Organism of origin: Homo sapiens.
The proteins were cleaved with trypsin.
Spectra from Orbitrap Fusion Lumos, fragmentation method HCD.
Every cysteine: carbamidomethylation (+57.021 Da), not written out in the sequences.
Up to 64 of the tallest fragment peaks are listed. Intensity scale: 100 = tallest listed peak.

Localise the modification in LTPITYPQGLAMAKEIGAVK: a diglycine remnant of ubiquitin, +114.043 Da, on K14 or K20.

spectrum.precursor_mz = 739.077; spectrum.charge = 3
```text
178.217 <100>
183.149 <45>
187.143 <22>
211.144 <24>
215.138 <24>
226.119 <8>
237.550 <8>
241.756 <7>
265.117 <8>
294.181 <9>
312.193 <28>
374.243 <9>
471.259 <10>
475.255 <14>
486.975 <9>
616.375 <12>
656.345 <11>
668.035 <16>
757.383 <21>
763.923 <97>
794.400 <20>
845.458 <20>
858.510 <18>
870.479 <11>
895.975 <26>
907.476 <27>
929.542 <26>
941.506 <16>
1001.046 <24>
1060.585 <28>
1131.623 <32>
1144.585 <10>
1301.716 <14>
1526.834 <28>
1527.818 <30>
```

The ion evidence from y4 at 374.243 and y6 at 616.375 matches a modified K14 and not a modification on K20. Site assignment: K14 (LTPITYPQGLAMAK(gg)EIGAVK).

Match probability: 99%
Labelled peaks: 183.149 PI-28 internal, 187.143 a2, 211.144 PI internal, 215.138 b2, 226.119 PQ internal, 265.117 TY internal, 294.181 b3-18, 312.193 b3, 374.243 y4, 475.255 PITY internal, 616.375 y6, 763.923 y14^2, 845.458 y15^2, 858.510 y7, 895.975 y16^2, 929.542 y8, 941.506 b17-17^2, 1001.046 y18^2, 1060.585 y9, 1131.623 y10, 1301.716 y12, 1526.834 y14